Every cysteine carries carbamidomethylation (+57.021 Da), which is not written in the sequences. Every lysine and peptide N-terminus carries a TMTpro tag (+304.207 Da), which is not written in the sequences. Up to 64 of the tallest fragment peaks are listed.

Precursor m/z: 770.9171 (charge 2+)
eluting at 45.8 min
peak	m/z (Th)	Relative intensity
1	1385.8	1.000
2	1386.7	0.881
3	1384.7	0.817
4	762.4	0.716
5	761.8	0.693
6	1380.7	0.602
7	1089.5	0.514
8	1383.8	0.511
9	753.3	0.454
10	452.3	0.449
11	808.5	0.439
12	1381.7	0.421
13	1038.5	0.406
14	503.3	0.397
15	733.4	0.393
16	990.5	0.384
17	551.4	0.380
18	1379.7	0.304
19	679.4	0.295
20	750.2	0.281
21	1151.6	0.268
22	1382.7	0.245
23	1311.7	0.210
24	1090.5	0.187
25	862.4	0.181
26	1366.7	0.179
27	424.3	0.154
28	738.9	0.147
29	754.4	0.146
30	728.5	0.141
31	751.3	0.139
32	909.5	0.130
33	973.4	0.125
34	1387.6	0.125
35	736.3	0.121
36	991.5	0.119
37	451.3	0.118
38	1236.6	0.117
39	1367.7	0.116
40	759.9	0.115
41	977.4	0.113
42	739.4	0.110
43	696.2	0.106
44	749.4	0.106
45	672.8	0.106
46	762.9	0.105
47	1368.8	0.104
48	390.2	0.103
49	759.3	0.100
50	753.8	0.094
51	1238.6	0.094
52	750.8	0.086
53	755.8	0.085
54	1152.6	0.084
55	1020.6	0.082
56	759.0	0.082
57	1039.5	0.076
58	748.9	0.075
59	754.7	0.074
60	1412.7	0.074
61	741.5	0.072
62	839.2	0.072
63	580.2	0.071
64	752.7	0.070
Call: FVQETELSQR
Reliability: high, 99%
Runners-up: nothing close
PTMs: only the fixed ones
Calculated monoisotopic mass: 1539.8218 Da
Mass error: -1.4 ppm
Bonds covered: 9 of 9
From protein: Condensin-2 complex subunit H2 (NCAPH2, Q6IBW4)
Protein's organism: Homo sapiens
Residues whose order the peaks leave open: none
Peak identities: 390.2 y3 | 424.3 a1 | 452.3 b1 | 503.3 y4 | 551.4 b2 | 679.4 b3 | 733.4 y6 | 762.4 precursor-H2O++ | 808.5 b4 | 862.4 y7 | 909.5 b5 | 973.4 y8-NH3 | 990.5 y8 | 991.5 y8 isotope | 1020.6 b6-H2O | 1038.5 b6 | 1039.5 b6 isotope | 1089.5 y9 | 1090.5 y9 isotope | 1151.6 b7 | 1152.6 b7 isotope | 1238.6 b8 | 1366.7 b9 | 1367.7 b9 isotope

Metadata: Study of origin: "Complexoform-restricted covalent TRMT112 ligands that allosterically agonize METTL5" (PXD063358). Sample origin: Homo sapiens. Experimental condition: strain: Ramos; material: cells; extract: streptavidin enrichment of probe-labelled proteins (protein-directed ABPP); method: TMT multiplex, MS3, Orbitrap; multiplexed conditions: DMSO or competitors FWG-1A, FWG-1B, FWG-2A, FWG-2B (50 µM, 3 h) followed by alkyne probes FWG-3A, FWG-3B, FWG-4A, FWG-4B (10 µM, 1 h); fraction: 06. The digestion used trypsin. Fragmentation by CID. Fragment tolerance: 0.5 m/z.